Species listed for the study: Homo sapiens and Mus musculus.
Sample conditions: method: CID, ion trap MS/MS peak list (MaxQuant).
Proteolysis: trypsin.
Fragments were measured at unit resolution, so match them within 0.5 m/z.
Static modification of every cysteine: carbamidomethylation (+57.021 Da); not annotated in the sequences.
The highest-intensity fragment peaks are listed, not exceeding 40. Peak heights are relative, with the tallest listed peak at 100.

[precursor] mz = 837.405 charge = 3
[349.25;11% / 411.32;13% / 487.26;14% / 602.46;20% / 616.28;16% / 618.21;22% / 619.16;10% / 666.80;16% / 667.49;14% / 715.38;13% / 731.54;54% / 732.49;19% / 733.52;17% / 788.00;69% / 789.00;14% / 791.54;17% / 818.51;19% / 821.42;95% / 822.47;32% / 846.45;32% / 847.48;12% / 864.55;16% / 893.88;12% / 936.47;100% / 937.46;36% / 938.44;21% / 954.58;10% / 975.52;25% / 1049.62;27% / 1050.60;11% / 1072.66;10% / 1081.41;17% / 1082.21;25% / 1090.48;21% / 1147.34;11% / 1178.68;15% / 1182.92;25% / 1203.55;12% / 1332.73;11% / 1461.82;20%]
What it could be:
- (+43.01)-AFKDIDIEDLEELDPDFIMAK (50%)
- AFK(+43.01)DIDIEDLEELDPDFIMAK (30%)
- something else (20%)
Same sequence; the site is what is uncertain.
Ions assigned for the leading candidate: y8 at 936.47 | y7 at 821.42 | b13^2+ at 788.00 | b12^2+ at 731.54 | y8 13C at 937.46 | b7 at 846.45 | y7 13C at 822.47 | y9 at 1049.62 | b8 at 975.52 | b20^2+ at 1182.92 | b5 at 618.21 | b9 at 1090.48 | b10^2+ at 602.46 | b12 at 1461.82 | a7 at 818.51 | b18^2+ at 1081.41 | b11^2+ at 666.80 | y10 at 1178.68 | b4-18 at 487.26 | y7^2+ at 411.32 | b6-18 at 715.38 | b7 13C at 847.48 | b10 at 1203.55 | b15^2+ at 893.88 | y3 at 349.25 | y9 13C at 1050.60 | b19^2+ at 1147.34 | b11 at 1332.73 | b18-18^2+ or b9-18 at 1072.66 | b5 13C at 619.16